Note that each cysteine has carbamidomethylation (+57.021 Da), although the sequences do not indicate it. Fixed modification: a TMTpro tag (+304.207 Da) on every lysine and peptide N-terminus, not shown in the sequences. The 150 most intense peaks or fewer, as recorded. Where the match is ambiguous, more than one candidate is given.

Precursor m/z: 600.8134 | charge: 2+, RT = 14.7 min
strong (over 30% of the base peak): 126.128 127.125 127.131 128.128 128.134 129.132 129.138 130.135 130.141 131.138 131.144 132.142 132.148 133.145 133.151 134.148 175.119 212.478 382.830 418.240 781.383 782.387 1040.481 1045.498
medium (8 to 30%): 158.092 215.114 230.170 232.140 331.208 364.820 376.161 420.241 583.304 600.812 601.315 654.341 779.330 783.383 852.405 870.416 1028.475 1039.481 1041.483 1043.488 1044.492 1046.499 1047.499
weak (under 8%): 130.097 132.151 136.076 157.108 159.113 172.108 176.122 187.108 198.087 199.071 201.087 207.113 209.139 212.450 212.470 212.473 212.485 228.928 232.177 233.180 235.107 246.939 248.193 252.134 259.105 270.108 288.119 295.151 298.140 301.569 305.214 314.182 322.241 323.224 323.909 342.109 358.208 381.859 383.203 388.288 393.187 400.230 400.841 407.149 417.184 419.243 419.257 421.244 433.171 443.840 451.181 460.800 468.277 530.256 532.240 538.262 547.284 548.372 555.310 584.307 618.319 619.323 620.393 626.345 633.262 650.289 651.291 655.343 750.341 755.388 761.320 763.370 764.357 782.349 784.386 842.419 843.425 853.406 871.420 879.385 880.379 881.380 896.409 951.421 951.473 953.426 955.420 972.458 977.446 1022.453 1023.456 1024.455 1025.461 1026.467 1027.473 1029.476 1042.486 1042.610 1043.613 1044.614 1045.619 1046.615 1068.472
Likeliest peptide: DYAESVGR (99%)
Modified residues: only the fixed ones; Elemental formula: C45[13C]7H82N12[15N]2O18; Calculated mass: 1199.6107 Da; Cleavages seen: 7 of 7; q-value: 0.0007; Species: Rattus norvegicus; Order not shown by the fragments: none
Ion assignments:
126.128 → reporter
127.125 → reporter
127.131 → reporter
128.128 → reporter
128.134 → reporter
129.132 → reporter
129.138 → reporter
130.135 → reporter
130.141 → reporter
131.138 → reporter
131.144 → reporter
132.142 → reporter
132.148 → reporter
132.151 → reporter
133.145 → reporter
133.151 → reporter
134.148 → reporter
136.076 → Imm-Y
157.108 → y1-H2O+
158.092 → y1-NH3+
159.113 → internal-SV-CO
175.119 → y1+
176.122 → y1+ isotope
187.108 → internal-SV
201.087 → internal-AE
207.113 → internal-YA-CO
215.114 → y2-NH3+
232.140 → y2+
235.107 → internal-YA
270.108 → internal-AES-H2O
288.119 → internal-AES
305.214 → intact tag
314.182 → y3-NH3+
331.208 → y3+
400.230 → y4-H2O+
418.240 → y4+
419.243 → y4+ isotope
420.241 → b1+
421.244 → b1+ isotope
451.181 → internal-YAES
530.256 → y5-NH3+
547.284 → y5+
555.310 → a2+
583.304 → b2+
584.307 → b2+ isotope
600.812 → precursor++
601.315 → precursor++ isotope
618.319 → y6+
619.323 → y6+ isotope
626.345 → a3+
654.341 → b3+
655.343 → b3+ isotope
763.370 → y7-H2O+
764.357 → y7-NH3+
781.383 → y7+
782.387 → y7+ isotope
783.383 → y7+ 2nd isotope
784.386 → y7+ 3rd isotope
842.419 → a5+
843.425 → a5+ isotope
852.405 → b5-H2O+
853.406 → b5-H2O+ isotope
870.416 → b5+
871.420 → b5+ isotope
951.473 → b6-H2O+

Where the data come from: Taxonomy: Rattus norvegicus. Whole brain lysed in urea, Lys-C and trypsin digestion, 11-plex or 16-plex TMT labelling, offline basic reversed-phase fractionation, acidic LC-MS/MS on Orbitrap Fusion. Protease for the digest: trypsin. Fragmentation: HCD; instrument: Orbitrap Fusion.